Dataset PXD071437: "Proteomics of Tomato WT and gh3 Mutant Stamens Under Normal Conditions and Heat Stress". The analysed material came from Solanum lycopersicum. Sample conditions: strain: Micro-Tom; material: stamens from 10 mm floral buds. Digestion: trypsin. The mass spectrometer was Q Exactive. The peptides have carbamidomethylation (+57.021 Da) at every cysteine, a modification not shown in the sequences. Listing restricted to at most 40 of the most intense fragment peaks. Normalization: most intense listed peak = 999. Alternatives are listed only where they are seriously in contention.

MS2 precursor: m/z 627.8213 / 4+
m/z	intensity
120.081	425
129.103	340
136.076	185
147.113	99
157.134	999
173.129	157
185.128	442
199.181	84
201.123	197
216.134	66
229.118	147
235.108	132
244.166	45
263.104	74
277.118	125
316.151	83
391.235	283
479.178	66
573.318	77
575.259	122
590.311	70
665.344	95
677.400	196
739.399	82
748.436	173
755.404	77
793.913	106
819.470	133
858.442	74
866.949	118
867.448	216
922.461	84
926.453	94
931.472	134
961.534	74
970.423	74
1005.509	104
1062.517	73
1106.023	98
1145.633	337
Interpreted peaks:
y1 +K	147.113
y3 +PF	391.235
y6 +ASK	677.400
y7 +A	748.436
y8 +A	819.470
y12	1145.633
y12^2	573.318
y17^2	866.949
y18^2 +E	931.472
y20^2 +DF	1062.517
y21^2 +S	1106.023
b2 +AI	185.128
y1-H2O	129.103
y16-NH3^2	793.913
y17-NH3^2	858.442
y18-H2O^2	922.461
a2	157.134
internal-IS-CO	173.129
internal-IS	201.123
internal-SK	216.134
internal-DF-CO	235.108
internal-DF	263.104
internal-FE	277.118
internal-ISD	316.151
internal-SDFE	479.178
imm F	120.081
y17^2 13C	867.448
Best hit: AIISDFEEQDSKPSAAAAASKPFK
Confidence: 99%
Next best: none close
Modified residues: none; Elemental formula: C111H174N28O38; Calculated monoisotopic mass: 2507.2544 Da; Precursor error: +0.7 ppm; Explained intensity: 81%; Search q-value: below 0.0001; Protein: CS domain-containing protein (LOC101255475, A0A3Q7FN48); Location: 2-25; Species: Solanum lycopersicum; Neutral mass: 2507.256 Da; Residues the ladder does not order: A1-I2, D5-F6, E8-K12, P13-A16, A19-K21, P22-F23